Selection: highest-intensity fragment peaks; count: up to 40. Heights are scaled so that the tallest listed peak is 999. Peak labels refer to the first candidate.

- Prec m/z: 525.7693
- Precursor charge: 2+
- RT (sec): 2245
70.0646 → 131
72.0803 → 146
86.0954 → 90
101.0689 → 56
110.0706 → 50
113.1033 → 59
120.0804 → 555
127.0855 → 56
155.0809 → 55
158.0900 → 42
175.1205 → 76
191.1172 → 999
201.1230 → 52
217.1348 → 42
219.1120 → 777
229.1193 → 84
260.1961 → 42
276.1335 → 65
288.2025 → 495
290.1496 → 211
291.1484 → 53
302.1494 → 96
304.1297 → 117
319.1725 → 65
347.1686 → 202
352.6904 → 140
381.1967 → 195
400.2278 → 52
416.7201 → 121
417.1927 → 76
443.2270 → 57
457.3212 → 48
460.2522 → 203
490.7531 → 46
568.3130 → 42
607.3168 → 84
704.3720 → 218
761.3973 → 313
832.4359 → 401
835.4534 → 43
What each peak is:
y1 175.1205
y2 288.2025
y4 460.2522
y5 607.3168
y6 704.3720
y6++ 352.6904
y7 761.3973
y7++ 381.1967
y8 832.4359
y8++ 416.7201
b2 219.1120
b3 290.1496
b4 347.1686
y1-NH3 158.0900
y4-NH3 443.2270
a2 191.1172
int GP-CO 127.0855
int GP 155.0809
int DI-CO 201.1230
int DI 229.1193
int FAG 276.1335
int GPF 302.1494
imm(P) 70.0646
imm(L/I) 86.0954
imm(F) 120.0804
Candidate peptides: {"AFAGPFGDIR": 0.99}
Formula: C49H71N13O13
Monoisotopic mass: 1049.5294 Da
Precursor mass error: -5.1 ppm
Matched intensity: 86%
Cleavages seen: 7 of 9
Protein match: 2-dehydro-3-deoxy-phosphogluconate aldolase (HU747_07670, A0ABR6V6K5)
Protein's organism: Pseudomonas taiwanensis
Measured neutral mass: 1049.524 Da
Order taken from the database: A1-F2, G7-D8

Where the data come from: Sample species: Pseudomonas taiwanensis. The sample: strain: VLB120; material: cells. Digestion of the proteins employed trypsin. Spectra were acquired on 6550 iFunnel Q-TOF LC/MS.